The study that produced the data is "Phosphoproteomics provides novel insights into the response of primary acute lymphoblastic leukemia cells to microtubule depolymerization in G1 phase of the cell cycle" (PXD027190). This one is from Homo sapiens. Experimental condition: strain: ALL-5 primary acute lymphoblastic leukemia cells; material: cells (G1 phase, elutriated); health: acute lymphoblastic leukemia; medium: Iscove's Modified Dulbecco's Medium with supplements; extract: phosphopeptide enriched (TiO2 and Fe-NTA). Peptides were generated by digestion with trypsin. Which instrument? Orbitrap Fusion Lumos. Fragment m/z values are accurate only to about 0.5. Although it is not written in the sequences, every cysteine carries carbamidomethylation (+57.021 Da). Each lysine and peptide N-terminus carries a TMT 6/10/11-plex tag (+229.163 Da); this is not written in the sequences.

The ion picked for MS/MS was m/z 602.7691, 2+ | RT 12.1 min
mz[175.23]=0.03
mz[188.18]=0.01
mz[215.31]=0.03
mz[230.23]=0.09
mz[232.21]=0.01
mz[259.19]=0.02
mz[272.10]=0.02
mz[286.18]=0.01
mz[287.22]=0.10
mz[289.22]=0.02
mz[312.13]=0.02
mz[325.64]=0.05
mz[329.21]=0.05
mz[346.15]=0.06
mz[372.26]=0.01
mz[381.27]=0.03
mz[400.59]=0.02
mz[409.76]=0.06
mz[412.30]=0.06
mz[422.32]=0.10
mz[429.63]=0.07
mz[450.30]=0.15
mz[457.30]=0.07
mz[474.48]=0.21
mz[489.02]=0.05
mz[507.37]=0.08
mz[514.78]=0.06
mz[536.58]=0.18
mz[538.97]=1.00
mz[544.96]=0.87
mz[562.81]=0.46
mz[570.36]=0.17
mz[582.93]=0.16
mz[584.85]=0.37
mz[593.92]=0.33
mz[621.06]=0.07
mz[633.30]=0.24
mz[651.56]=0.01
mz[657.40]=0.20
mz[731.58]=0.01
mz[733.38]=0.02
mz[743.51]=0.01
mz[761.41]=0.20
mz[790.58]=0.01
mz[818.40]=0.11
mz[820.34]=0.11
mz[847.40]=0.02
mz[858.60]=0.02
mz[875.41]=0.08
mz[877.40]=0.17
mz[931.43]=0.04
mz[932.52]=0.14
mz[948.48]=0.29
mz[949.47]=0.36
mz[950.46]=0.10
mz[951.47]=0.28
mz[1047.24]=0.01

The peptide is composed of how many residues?
Length: 10 residues.

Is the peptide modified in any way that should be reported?
Yes: phosphorylation on S5.

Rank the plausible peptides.
GYGGS(ph)QGGGR
ID confidence: 99%

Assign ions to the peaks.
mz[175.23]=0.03 y1
mz[188.18]=0.01 unknown
mz[215.31]=0.03 y2-17
mz[230.23]=0.09 unknown
mz[232.21]=0.01 y2
mz[259.19]=0.02 a1
mz[272.10]=0.02 unknown
mz[286.18]=0.01 unknown
mz[287.22]=0.10 b1
mz[289.22]=0.02 y3
mz[312.13]=0.02 y6-18^2
mz[325.64]=0.05 unknown
mz[329.21]=0.05 unknown
mz[346.15]=0.06 y4
mz[372.26]=0.01 unknown
mz[381.27]=0.03 unknown
mz[400.59]=0.02 unknown
mz[409.76]=0.06 unknown
mz[412.30]=0.06 unknown
mz[422.32]=0.10 a2
mz[429.63]=0.07 unknown
mz[450.30]=0.15 b2
mz[457.30]=0.07 y5-17
mz[474.48]=0.21 y5
mz[489.02]=0.05 unknown
mz[507.37]=0.08 b3
mz[514.78]=0.06 unknown
mz[536.58]=0.18 unknown
mz[538.97]=1.00 unknown
mz[544.96]=0.87 unknown
mz[562.81]=0.46 unknown
mz[570.36]=0.17 unknown
mz[582.93]=0.16 unknown
mz[584.85]=0.37 unknown
mz[593.92]=0.33 parent-18^2
mz[621.06]=0.07 unknown
mz[633.30]=0.24 b5-98
mz[651.56]=0.01 unknown
mz[657.40]=0.20 y8-98
mz[731.58]=0.01 unknown
mz[733.38]=0.02 unknown
mz[743.51]=0.01 unknown
mz[761.41]=0.20 b6-98
mz[790.58]=0.01 unknown
mz[818.40]=0.11 b7-98
mz[820.34]=0.11 y9-98
mz[847.40]=0.02 unknown
mz[858.60]=0.02 unknown
mz[875.41]=0.08 b8-98
mz[877.40]=0.17 unknown
mz[931.43]=0.04 unknown
mz[932.52]=0.14 b9-98
mz[948.48]=0.29 unknown
mz[949.47]=0.36 unknown
mz[950.46]=0.10 unknown
mz[951.47]=0.28 unknown
mz[1047.24]=0.01 unknown